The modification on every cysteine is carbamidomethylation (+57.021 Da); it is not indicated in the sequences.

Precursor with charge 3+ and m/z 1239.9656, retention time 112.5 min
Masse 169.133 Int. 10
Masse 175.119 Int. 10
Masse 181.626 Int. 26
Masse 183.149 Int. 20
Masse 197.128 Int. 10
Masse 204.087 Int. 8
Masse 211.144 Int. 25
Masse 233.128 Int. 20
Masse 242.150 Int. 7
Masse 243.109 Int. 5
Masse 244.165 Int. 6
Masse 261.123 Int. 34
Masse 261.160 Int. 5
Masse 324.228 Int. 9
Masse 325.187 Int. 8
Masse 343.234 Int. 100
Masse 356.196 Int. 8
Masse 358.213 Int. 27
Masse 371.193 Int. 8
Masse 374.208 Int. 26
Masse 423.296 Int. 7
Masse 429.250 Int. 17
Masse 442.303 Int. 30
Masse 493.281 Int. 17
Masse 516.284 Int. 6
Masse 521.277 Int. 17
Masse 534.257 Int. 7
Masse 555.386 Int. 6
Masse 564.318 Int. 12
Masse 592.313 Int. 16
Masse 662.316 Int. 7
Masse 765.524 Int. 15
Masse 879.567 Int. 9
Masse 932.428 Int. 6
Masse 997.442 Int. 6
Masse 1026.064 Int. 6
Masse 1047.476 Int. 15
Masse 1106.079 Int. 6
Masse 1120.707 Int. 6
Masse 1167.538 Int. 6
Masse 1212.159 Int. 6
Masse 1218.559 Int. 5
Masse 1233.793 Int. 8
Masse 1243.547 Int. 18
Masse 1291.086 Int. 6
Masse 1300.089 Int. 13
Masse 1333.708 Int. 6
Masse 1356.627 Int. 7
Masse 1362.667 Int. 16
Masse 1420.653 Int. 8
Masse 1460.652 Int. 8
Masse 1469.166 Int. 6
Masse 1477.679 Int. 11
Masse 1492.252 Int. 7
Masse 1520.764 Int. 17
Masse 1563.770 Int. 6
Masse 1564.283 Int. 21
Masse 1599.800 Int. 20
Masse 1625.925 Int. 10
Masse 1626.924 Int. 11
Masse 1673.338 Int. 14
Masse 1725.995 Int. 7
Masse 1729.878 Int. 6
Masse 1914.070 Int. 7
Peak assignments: 343.234: y3+ | 442.303: y4+ | 555.386: y5+ | 765.524: y7+ | 879.567: y8+ | 1120.707: y10+ | 1233.793: y11+ | 1625.925: y14+ | 1563.770: y29++ | 261.123: b2+ | 374.208: b3+ | 521.277: b4+ | 592.313: b5+ | 997.442: b19++ | 356.196: b3-H2O+ | 233.128: a2+ | 493.281: a4+ | 564.318: a5+ | 324.228: PLL internal | 325.187: NPL internal | 358.213: PLF internal | 423.296: PLLV internal | 429.250: PLFA internal | 516.284: PLFAS internal | 1626.924: y14+ 13C
Assignment: YPLFASGSDDGSVIVCHGMVYNDLLQNPLLVPVK (0.90)
Chemical formula: C168H261N41O50S2
Error: +4.5 ppm
Intensity explained: 52%
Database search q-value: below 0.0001
Neutral mass: 3716.875 Da
Order taken from the database: Y1-P2, S6-M19, Y21-D23, L25-Q26, P28-L29, P32-K34

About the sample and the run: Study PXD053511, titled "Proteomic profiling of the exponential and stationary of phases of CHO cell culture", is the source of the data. The biological source of the sample is Cricetulus griseus. Cells treated briefly with cycloheximide, pelleted, RIPA lysis with sonication, semi-automated SP3 tryptic digestion; nano-LC C18 (50 cm PepMap) 140 min gradient, Orbitrap Eclipse positive-mode DDA with HCD, Orbitrap MS2. Sample conditions: strain: CHO-K1GS (non-antibody producing); material: cell pellet; medium: CD FortiCHO with 4 mM L-glutamine; treatment: cycloheximide before harvest; dose: 100 µg/ml for 5 min; time: 96 h (exponential phase). Enzyme used for proteolysis: trypsin. Fragmentation was carried out by HCD, with Orbitrap Eclipse as the instrument.